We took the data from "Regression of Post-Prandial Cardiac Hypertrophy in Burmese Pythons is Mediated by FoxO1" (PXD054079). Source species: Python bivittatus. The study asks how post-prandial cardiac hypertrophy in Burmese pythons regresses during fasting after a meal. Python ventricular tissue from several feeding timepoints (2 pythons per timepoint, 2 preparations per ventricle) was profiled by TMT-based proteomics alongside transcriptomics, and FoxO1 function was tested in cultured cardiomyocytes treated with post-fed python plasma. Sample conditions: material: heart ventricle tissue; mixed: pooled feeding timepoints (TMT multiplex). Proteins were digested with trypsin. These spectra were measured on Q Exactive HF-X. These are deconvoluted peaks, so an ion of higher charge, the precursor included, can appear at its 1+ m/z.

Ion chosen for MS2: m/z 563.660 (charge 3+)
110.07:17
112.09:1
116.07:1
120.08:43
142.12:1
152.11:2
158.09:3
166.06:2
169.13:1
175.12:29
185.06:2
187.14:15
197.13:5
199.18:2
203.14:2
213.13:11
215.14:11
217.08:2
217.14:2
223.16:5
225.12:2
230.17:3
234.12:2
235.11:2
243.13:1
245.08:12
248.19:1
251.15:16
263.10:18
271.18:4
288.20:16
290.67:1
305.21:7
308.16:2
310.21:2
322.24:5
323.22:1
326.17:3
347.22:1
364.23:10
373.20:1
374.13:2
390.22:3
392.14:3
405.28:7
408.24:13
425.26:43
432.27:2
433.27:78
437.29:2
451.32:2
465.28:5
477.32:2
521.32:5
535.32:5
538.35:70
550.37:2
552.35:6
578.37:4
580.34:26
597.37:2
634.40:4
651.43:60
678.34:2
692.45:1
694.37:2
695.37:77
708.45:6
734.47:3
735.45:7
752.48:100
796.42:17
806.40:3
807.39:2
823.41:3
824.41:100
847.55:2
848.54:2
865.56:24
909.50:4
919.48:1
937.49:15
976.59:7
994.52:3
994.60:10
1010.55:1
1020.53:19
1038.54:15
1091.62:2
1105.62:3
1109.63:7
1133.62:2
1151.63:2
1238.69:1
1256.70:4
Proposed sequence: (tmtpro)-QFDELTLLHLR
Assignment confidence: firm, 99%
Next best: none found
PTMs: a TMTpro tag on the N-terminus
Formula: C71[13C]7H126N18[15N]2O21
Theoretical neutral mass: 1687.9582 Da
Measured neutral mass: 1687.958 Da
Order not shown by the fragments: none
Annotated peaks:
immonium H 110.07
immonium R-NH3 112.09
immonium F 120.08
y(1)-NH3 158.09
y(1) 175.12
int LT-CO 187.14
int LT-H2O 197.13
y(3)++ 213.13
int LT 215.14
int DE-CO 217.08
int LH-CO 223.16
int EL-H2O 225.12
int FD-CO 235.11
int EL 243.13
int DE 245.08
int LH 251.15
int FD 263.10
y(2)-NH3 271.18
y(2) 288.20
intact tag 305.21
int LLH 364.23
int FDE-H2O 374.13
int FDE 392.14
a(1) 405.28
y(3)-NH3 408.24
y(3) 425.26
b(1) 433.27
int TLLH 465.28
int LLHL 477.32
y(4)-NH3 521.32
y(4) 538.35
a(2) 552.35
b(2) 580.34
y(5)-NH3 634.40
y(5) 651.43
b(3)-NH3 678.34
b(3) 695.37
y(6)-H2O 734.47
y(6)-NH3 735.45
y(6) 752.48
a(4) 796.42
b(4)-H2O 806.40
b(4)-NH3 807.39
b(4) 824.41
y(7)-H2O 847.55
y(7)-NH3 848.54
y(7) 865.56
a(5) 909.50
b(5)-H2O 919.48
b(5) 937.49
y(8)-H2O 976.59
y(8) 994.60
a(6) 1010.55
b(6)-H2O 1020.53
b(6) 1038.54
y(9)-H2O 1091.62
y(9) 1109.63
b(7)-H2O 1133.62
b(7) 1151.63
y(10)-H2O 1238.69
y(10) 1256.70